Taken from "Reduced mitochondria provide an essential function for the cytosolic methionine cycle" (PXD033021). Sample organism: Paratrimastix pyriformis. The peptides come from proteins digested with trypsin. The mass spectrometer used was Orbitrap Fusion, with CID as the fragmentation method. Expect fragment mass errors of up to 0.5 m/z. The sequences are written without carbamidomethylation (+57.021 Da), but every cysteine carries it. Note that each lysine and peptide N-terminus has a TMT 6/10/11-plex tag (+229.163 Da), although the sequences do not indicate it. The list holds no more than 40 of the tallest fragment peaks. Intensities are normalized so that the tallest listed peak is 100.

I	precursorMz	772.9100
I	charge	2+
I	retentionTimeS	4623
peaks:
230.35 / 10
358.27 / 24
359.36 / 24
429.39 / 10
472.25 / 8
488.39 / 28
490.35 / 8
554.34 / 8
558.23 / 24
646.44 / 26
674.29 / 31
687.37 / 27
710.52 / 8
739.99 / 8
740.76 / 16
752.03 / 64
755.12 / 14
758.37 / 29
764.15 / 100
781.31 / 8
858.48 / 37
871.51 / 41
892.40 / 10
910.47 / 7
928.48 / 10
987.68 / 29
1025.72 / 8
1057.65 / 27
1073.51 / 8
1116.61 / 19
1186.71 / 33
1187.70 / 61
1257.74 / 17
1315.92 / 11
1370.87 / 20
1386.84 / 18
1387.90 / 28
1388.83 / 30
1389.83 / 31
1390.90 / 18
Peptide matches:
1. QAEEAIGEEALR (almost certain)
Formula: C62[13C]4H110N17[15N]O24; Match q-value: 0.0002; Source protein: Phosphoglycerate dehydrogenase (PAPYR_6384, A0ABQ8UHT1); Position in protein: 316-327; Taxon: Paratrimastix pyriformis; Observed mass: 1543.805 Da
Assignments:
358.27: b1
359.36: y3
429.39: b2
488.39: y4
674.29: y6
687.37: b4
758.37: b5
764.15: precursor-H2O²⁺
858.48: y8
871.51: b6
910.47: b7-H2O
928.48: b7
987.68: y9
1057.65: b8
1116.61: y10
1186.71: b9
1187.70: y11
1257.74: b10
1370.87: b11